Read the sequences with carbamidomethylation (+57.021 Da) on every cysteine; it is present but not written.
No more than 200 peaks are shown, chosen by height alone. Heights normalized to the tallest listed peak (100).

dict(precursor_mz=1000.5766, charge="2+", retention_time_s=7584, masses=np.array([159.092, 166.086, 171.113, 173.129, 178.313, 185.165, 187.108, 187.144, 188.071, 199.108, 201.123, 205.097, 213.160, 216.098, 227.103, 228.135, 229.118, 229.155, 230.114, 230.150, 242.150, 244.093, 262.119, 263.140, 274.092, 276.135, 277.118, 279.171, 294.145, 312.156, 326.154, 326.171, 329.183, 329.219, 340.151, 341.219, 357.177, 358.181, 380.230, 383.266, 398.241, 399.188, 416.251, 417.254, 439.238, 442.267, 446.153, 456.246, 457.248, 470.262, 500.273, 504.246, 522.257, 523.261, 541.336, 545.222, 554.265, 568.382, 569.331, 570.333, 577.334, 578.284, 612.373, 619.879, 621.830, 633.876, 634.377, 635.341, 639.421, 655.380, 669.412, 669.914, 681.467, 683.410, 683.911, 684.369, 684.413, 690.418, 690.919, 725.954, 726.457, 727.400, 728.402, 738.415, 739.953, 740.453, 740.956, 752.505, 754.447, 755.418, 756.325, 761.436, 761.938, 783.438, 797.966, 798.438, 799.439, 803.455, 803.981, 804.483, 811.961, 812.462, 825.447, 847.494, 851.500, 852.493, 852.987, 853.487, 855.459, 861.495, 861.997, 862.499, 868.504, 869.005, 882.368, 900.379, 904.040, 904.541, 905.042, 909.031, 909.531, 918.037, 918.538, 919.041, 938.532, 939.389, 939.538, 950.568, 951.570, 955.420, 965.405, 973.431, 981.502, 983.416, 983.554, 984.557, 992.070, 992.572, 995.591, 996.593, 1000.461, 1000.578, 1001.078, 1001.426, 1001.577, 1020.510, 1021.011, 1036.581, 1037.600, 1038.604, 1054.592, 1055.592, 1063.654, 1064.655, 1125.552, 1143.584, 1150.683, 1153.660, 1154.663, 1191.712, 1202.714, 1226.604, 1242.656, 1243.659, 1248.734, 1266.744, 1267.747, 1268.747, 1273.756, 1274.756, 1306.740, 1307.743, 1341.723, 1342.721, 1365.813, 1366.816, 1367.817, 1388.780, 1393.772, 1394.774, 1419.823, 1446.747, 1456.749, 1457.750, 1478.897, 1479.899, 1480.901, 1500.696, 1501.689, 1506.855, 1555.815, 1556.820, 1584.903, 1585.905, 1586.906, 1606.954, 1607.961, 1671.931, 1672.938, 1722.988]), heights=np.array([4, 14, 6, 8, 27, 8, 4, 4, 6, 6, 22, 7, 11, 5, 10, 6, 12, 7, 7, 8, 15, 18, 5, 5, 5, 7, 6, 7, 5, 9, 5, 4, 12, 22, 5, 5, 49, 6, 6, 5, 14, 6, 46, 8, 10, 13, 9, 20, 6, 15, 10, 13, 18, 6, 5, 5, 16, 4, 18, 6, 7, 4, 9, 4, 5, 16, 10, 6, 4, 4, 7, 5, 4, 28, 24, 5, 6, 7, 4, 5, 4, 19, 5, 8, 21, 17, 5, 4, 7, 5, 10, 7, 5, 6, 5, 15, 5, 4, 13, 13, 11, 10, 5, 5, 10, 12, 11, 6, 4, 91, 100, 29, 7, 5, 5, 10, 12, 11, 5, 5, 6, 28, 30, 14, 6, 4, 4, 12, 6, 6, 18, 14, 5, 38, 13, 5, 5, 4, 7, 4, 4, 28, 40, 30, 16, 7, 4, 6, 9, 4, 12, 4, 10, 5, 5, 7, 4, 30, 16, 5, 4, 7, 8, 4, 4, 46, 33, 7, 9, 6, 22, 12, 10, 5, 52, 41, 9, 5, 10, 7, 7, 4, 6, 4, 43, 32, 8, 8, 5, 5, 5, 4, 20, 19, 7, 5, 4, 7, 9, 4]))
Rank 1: VTKSPVDAGKAVIVIQDIF
Conf.: 0.99
Elemental formula: C92H154N22O27
Cleavages seen: 16 of 18
Source protein: Carboxymethylenebutenolidase homolog (CMBL, Q96DG6)
Position in protein: 34-52
Taxon: Homo sapiens
Observed mass: 1999.139 Da
Stretches of unproven order: V1-T2, P5-V6
Assignments:
166.09: y1
171.11: internal AV
173.13: a2
185.17: internal VI-28
201.12: b2
213.16: internal VI
216.10: internal QD-28
229.12: internal DI
230.15: internal TK
242.15: internal IQ
244.09: internal QD
279.17: y2
312.16: internal PVD
329.22: b3
341.22: internal VIQ
357.18: internal IQD
358.18: internal IQD isotope
383.27: internal AVIV
398.24: b4-18
399.19: internal SPVD
416.25: b4
417.25: b4 isotope
456.25: internal VIQD
457.25: internal VIQD isotope
470.26: internal IQDI
504.25: y4-18
522.26: y4
523.26: y4 isotope
577.33: b12^2
612.37: b6
633.88: b13^2
634.38: b13^2 isotope
635.34: y5
683.41: b14^2
683.91: b14^2 isotope
684.41: b14^2 2nd isotope
727.40: b7
728.40: b7 isotope
739.95: b15^2
740.45: b15^2 isotope
740.96: b15^2 2nd isotope
798.44: b8
799.44: b8 isotope
803.98: b16^2
804.48: b16^2 isotope
847.49: y7
852.49: b17-18^2
852.99: b17-18^2 isotope
853.49: b17-18^2 2nd isotope
855.46: b9
861.50: b17^2
862.00: b17^2 isotope
862.50: b17^2 2nd isotope
909.03: b18-18^2
909.53: b18-17^2
918.04: b18^2
918.54: b18^2 isotope
919.04: b18^2 2nd isotope
983.55: b10
984.56: b10 isotope
992.07: precursor-17^2
992.57: precursor-17^2 isotope
1000.58: precursor^2
1001.08: precursor^2 isotope
1001.58: precursor^2 2nd isotope
1036.58: b11-18
1054.59: b11
1055.59: b11 isotope
1153.66: b12
1154.66: b12 isotope
1202.71: y11
1248.73: b13-18
1266.74: b13
1267.75: b13 isotope
1268.75: b13 2nd isotope
1273.76: y12
1274.76: y12 isotope
1365.81: b14
1366.82: b14 isotope
1367.82: b14 2nd isotope
1388.78: y13
1478.90: b15
1479.90: b15 isotope
1480.90: b15 2nd isotope
1584.90: y15
1585.91: y15 isotope
1586.91: y15 2nd isotope
1606.95: b16
1607.96: b16 isotope
1671.93: y16
1672.94: y16 isotope

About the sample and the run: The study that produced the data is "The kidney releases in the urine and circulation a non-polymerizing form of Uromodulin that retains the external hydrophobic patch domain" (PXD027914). Derived from Homo sapiens. The enzyme used for digestion was chymotrypsin. Fragmentation used: HCD.